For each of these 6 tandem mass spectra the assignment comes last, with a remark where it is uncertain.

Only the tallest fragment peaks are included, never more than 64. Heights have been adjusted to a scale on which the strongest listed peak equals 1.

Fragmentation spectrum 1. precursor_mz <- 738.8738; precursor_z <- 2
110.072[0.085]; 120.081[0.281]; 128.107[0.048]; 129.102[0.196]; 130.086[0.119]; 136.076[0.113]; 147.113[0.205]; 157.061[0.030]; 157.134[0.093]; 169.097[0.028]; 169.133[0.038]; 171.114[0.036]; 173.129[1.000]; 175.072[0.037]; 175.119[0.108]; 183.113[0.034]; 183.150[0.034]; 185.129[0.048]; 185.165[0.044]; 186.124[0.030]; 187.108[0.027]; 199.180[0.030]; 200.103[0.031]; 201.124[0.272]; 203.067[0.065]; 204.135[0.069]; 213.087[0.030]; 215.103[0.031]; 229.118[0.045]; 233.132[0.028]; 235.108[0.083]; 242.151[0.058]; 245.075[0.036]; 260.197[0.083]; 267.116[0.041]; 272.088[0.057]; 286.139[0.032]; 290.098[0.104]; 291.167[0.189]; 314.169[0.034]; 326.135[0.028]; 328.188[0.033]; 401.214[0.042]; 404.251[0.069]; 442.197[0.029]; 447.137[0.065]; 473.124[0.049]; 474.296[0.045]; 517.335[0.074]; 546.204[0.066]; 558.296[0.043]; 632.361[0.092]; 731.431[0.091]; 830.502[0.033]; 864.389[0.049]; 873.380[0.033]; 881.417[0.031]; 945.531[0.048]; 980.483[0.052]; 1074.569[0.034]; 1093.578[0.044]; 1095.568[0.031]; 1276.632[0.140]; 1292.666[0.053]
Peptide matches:
  TVSDEDVVDLISGK: 99%
PTMs: none
Calculated mass: 1475.7355 Da
Peak identities:
a2+	173.129
b2+	201.124
y1+	147.113
y1-H2O+	129.102
y3+	291.167
y12+	1276.632
y1-NH3+	130.086
y6+	632.361
y7+	731.431
y5+	517.335
y4+	404.251
y2+	204.135
int(SD)	203.067
int(SDED)	447.137
y9+	945.531
int(DL)	229.118
int(SD-CO)	175.072
int(DE)	245.075
int(DVV)	314.169
b2-H2O+	183.113
y10+	1074.569
y8+	830.502
int(VDL)	328.188
int(DV)	215.103
y2-H2O+	186.124
y2-NH3+	187.108

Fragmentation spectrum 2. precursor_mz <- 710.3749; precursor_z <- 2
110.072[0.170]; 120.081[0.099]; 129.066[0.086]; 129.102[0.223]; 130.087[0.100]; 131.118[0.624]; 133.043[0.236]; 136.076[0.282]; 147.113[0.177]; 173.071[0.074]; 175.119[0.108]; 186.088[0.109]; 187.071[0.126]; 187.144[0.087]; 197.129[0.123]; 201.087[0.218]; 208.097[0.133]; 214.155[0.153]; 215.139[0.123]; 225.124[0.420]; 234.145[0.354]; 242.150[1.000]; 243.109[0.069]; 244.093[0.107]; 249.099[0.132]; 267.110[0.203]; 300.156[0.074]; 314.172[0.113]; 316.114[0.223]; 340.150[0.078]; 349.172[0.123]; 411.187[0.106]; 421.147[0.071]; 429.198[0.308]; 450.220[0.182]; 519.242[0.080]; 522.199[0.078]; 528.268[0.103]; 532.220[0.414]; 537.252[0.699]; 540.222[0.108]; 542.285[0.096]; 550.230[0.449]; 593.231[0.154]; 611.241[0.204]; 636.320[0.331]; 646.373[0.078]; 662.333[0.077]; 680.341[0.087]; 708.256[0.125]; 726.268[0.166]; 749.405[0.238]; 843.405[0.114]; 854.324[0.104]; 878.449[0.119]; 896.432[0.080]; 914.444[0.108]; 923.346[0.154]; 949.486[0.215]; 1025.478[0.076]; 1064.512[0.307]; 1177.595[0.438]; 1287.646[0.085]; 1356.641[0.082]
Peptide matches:
  IQLDAELVSTDSK as its M+1 isotope: 99%
PTMs: none
Calculated mass: 1417.7300 Da
Peak identities:
b2+	242.150
y5+	537.252
y11+	1177.595
b2-NH3+	225.124
y2+	234.145
y6+	636.320
int(LDAE)	429.198
y10+	1064.512
y7+	749.405
y1-H2O+	129.102
int(DAE)	316.114
int(AE)	201.087
y9+	949.486
y4+	450.220
y1+	147.113
a2+	214.155
int(DA)	187.071
y3+	349.172
y8+	878.449
int(AEL)	314.172
y1-NH3+	130.087
y12-H2O+	1287.646
y5-H2O+	519.242
int(LDA)	300.156

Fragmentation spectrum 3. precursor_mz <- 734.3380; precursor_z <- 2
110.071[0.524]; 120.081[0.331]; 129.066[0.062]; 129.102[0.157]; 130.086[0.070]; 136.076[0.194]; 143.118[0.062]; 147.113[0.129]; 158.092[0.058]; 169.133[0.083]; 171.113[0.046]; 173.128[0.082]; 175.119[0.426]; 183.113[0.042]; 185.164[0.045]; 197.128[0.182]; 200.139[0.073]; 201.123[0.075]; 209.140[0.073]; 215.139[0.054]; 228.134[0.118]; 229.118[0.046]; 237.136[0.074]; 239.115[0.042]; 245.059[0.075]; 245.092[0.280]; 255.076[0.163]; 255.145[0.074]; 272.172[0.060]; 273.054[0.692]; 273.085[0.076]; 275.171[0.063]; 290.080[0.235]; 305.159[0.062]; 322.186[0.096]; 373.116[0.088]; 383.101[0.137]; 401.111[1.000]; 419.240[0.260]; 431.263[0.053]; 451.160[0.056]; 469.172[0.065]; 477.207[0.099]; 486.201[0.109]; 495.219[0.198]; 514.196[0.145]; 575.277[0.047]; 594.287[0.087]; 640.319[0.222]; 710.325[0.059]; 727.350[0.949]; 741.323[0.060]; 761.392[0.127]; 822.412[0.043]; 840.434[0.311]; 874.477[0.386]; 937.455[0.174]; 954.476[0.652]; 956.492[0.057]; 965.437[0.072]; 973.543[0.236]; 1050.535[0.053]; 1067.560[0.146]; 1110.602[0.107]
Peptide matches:
  C[+39.9949]EQINISGNFFR: 75%
Peak identities:
b3+	401.111
y6+	727.350
b2+	273.054
y8+	954.476
y1+	175.119
immonium F	120.081
y7+	840.434
y5+	640.319
y8-NH3+	937.455
y9+	1067.560
b4+	514.196
b3-H2O+	383.101
int(IN)	228.134
a4+	486.201
y2+	322.186
a3+	373.116
int(IS-CO)	173.128
int(IS)	201.123
a2+	245.059
int(IN-CO)	200.139
y2-NH3+	305.159
b6+	741.323
y6-NH3+	710.325
y1-NH3+	158.092
y9-NH3+	1050.535
int(IS-H2O)	183.113

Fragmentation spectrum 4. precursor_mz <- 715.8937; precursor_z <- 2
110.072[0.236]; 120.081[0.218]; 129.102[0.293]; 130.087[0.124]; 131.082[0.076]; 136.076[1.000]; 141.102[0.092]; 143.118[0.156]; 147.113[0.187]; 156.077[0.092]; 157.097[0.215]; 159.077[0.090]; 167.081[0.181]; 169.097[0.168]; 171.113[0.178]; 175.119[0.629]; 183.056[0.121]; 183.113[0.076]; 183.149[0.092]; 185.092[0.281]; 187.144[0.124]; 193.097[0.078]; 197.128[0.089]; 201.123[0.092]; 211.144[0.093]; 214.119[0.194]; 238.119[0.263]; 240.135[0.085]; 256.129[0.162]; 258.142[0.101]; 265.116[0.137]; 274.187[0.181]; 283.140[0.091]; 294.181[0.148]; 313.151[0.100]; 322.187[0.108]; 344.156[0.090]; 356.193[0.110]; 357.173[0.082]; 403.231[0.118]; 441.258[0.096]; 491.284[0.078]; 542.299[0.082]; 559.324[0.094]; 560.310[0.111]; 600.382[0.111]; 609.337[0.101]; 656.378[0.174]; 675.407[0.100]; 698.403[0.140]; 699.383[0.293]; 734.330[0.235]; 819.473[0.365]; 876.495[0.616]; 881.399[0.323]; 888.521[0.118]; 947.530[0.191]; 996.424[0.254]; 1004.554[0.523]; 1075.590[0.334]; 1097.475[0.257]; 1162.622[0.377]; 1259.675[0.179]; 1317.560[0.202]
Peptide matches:
  VAPSAGAGPLTAYVR as its M+1 isotope: 99%
PTMs: none
Calculated mass: 1428.7725 Da
Peak identities:
immonium Y	136.076
y1+	175.119
y8+	876.495
y10+	1004.554
y12+	1162.622
y7+	819.473
y11+	1075.590
int(APS-H2O)	238.119
y9+	947.530
y2+	274.187
y13+	1259.675
b2+	171.113
int(APS)	256.129
a2+	143.118
y5+	609.337
int(PSAG)	313.151
int(GAGP)	283.140

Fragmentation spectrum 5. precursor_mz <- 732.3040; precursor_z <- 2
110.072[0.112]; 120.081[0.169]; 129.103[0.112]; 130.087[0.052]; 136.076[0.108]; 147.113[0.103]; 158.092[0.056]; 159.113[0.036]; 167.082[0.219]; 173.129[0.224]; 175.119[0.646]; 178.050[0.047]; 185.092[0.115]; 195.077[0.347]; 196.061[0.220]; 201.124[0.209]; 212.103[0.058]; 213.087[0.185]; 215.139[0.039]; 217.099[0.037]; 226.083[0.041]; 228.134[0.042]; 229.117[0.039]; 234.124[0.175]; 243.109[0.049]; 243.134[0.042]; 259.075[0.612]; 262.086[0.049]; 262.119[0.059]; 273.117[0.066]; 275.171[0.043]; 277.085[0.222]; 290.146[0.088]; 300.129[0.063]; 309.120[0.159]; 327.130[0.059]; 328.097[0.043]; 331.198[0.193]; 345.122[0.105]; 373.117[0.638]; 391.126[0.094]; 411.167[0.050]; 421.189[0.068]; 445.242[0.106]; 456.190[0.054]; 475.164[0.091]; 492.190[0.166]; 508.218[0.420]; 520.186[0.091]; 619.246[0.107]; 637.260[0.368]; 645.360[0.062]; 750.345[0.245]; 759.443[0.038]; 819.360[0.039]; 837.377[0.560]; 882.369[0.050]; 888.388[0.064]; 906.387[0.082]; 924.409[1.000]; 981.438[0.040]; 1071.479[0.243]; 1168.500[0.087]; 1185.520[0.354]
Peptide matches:
  EM[+15.9949]NFSSIESMDR as its M+2 isotope: 99%
PTMs: oxidation on M2
Calculated mass: 1460.5912 Da
Source protein: Probable cGMP 3',5'-cyclic phosphodiesterase subunit delta (LOC118263372, A0A2H1VGT6)
Protein's organism: Spodoptera frugiperda
Peak identities:
y8+	924.409
y1+	175.119
b3-H2O+	373.117
b2-H2O+	259.075
y7+	837.377
y4+	508.218
y5+	637.260
y10+	1185.520
y6+	750.345
y9+	1071.479
int(SI-CO)	173.129
b2+	277.085
int(SI)	201.124
b2-CH4SO+	213.087
int(NF-CO)	234.124
immonium F	120.081
y5-H2O+	619.246
b3+	391.126
b4-H2O+	520.186
y2+	290.146
y10-NH3+	1168.500
y3+	421.189
y2-NH3+	273.117
int(NF)	262.119
b3-CH4SO+	327.130
y1-NH3+	158.092
int(M[+15.9949]N)	262.086
int(IE)	243.134
y7-H2O+	819.360
int(IE-CO)	215.139

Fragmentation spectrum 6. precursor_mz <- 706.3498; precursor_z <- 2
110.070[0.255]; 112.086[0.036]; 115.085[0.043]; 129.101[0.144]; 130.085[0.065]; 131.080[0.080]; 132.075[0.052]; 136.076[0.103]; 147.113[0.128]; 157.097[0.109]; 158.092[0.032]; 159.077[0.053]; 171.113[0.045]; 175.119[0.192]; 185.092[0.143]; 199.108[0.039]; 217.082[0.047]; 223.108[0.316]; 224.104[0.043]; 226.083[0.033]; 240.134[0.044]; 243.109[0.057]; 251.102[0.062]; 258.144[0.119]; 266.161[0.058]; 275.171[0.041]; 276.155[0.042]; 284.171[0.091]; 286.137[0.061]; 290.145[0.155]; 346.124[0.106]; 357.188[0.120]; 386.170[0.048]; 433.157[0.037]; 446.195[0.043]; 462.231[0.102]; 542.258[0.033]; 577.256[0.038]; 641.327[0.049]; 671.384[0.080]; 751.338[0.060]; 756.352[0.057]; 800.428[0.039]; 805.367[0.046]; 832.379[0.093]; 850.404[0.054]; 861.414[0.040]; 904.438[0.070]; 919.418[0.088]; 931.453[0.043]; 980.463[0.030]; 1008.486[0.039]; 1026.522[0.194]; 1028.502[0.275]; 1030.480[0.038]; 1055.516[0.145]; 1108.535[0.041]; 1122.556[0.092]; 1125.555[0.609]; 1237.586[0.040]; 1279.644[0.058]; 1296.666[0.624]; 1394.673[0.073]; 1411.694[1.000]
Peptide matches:
  N[+0.9840]NRPEEGPLQTR: 85%
PTMs: deamidation on N1
Calculated mass: 1410.6852 Da
Peak identities:
precursor+	1411.694
y11+	1296.666
y9+	1026.522
y1+	175.119
y6+	671.384
y11-NH3+	1279.644
b11+	1237.586
y7+	800.428
immonium R-NH3	112.086
y1-NH3+	158.092

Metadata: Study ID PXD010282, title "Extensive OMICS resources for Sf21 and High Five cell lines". Species listed for the study: Spodoptera frugiperda and Trichoplusia ni. Protein digestion was performed with trypsin. Charge deconvolution was applied to those fragments whose charge was readable.